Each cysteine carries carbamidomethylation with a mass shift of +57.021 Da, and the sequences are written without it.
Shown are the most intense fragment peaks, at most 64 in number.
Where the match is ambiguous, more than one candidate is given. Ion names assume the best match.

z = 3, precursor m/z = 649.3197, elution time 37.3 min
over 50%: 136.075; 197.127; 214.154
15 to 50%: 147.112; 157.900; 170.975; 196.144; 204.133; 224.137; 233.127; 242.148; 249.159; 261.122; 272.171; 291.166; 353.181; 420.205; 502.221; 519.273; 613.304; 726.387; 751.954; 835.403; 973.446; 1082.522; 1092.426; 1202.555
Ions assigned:
- 136.075: imm(Y)
- 147.112: y1
- 204.133: y2
- 214.154: a2
- 224.137: b2-H2O
- 233.127: int. PY-CO
- 242.148: b2
- 261.122: int. PY
- 291.166: y3
- 353.181: b3-H2O
- 420.205: y4
- 519.273: y5
- 973.446: y9
- 1202.555: y11
Top candidate: QIEPYLTQTSEHVESGK [0.99]
Mods: none
Calculated monoisotopic mass: 1944.9429 Da
Precursor error: -2.9 ppm
Protein match: RING-type domain-containing protein (GSPATT00030820001, A0BNR4)
Residues: 352-368
Observed mass: 1944.937 Da
Order not fixed by the main ion series: Q1-I2, E3-L6, T7-Q8, T9-H12

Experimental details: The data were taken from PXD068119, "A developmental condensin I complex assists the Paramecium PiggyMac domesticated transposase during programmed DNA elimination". The biological material was derived from Paramecium tetraurelia. The protease here was trypsin. Instrument | timsTOF Pro 2.